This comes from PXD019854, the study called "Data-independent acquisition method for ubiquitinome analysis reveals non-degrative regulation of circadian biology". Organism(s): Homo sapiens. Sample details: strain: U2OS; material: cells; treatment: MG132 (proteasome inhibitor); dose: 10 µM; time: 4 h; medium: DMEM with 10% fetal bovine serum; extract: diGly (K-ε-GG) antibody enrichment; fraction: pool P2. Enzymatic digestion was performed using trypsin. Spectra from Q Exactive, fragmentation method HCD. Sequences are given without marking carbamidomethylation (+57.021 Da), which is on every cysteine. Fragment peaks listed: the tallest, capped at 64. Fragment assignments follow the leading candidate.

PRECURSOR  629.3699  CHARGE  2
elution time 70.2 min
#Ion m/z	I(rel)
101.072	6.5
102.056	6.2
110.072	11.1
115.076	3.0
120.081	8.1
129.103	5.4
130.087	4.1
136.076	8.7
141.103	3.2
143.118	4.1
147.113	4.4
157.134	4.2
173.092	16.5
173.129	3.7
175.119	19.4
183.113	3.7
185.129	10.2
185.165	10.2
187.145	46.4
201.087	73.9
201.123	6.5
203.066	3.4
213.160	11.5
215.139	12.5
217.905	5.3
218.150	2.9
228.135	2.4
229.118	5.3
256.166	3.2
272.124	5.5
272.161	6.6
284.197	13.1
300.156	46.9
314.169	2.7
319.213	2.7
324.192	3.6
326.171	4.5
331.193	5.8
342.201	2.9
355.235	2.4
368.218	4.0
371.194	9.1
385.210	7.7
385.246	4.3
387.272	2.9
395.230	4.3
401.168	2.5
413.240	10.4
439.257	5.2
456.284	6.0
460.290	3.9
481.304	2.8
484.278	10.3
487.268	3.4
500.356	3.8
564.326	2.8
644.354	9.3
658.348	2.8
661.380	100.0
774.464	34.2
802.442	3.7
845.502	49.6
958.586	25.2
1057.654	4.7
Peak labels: 175.119 = y(1), 564.326 = y(3), 661.380 = y(4), 774.464 = y(5), 845.502 = y(6), 958.586 = y(7), 1057.654 = y(8), 201.087 = b(2), 300.156 = b(3), 413.240 = b(4), 484.278 = b(5), 644.354 = y(4)-NH3, 395.230 = b(4)-H2O, 173.092 = a(2), 272.161 = a(3), 385.246 = a(4), 456.284 = a(5), 157.134 = internal LA-CO, 185.129 = internal LA, 185.165 = internal VL-CO, 201.123 = internal EV-CO, 213.160 = internal VL, 229.118 = internal EV, 284.197 = internal VLA, 324.192 = internal EVL-H2O, 342.201 = internal EVL, 487.268 = internal PFK[GG], 102.056 = imm. E, 120.081 = imm. F
Putative IDs: {"AEVLALPFK[GG]R": "99%"}
Molecular formula: C58H96N16O15 | Error: +0.9 ppm | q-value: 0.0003 | Taxon: Homo sapiens | Measured neutral mass: 1256.725 Da